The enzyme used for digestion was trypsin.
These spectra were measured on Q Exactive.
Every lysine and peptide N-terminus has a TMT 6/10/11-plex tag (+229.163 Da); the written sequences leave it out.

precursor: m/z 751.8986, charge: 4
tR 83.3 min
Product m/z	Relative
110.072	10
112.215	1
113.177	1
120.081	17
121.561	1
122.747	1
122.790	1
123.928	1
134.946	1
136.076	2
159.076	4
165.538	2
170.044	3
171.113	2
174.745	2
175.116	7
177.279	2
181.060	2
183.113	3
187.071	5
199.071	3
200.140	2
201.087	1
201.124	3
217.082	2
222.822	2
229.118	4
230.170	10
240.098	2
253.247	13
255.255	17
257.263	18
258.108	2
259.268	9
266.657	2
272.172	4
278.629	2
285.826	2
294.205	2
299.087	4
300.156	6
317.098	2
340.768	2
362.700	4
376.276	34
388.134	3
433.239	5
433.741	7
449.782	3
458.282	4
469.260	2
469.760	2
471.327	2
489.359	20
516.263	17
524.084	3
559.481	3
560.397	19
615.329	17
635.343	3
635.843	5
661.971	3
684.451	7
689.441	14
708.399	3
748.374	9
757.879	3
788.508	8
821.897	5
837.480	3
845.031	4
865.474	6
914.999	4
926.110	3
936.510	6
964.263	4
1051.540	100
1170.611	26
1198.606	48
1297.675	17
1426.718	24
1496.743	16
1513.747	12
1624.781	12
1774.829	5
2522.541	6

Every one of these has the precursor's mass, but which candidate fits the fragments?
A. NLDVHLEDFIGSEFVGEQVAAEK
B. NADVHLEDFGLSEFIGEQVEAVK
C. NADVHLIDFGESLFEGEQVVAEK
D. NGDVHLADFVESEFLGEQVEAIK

D fits best. Matches among the b and y ions: 1 for A, 1 for B, 1 for C and 16 for D.

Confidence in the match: 0.99
Peak assignments: imm(H) 110.072 | imm(F) 120.081 | AD-CO internal 159.076 | LG internal 171.113 | AD internal 187.071 | ES-H2O internal 199.071 | EA internal 201.087 | VE-CO internal 201.124 | ES internal 217.082 | VE internal 229.118 | tag ion 230.170 | EQ-H2O internal 240.098 | EQ internal 258.108 | LAD internal 300.156 | y1 376.276 | b6^2 433.239 | y6-H2O^2 449.782 | y2 489.359 | b3 516.263 | y3 560.397 | b4 615.329 | y4 689.441 | b12-H2O^2 748.374 | y5 788.508 | b13^2 821.897 | a6 837.480 | b6 865.474 | b7 936.510 | b8 1051.540 | a9 1170.611 | b9 1198.606 | b10 1297.675 | b11 1426.718 | b12 1513.747 | b13-H2O 1624.781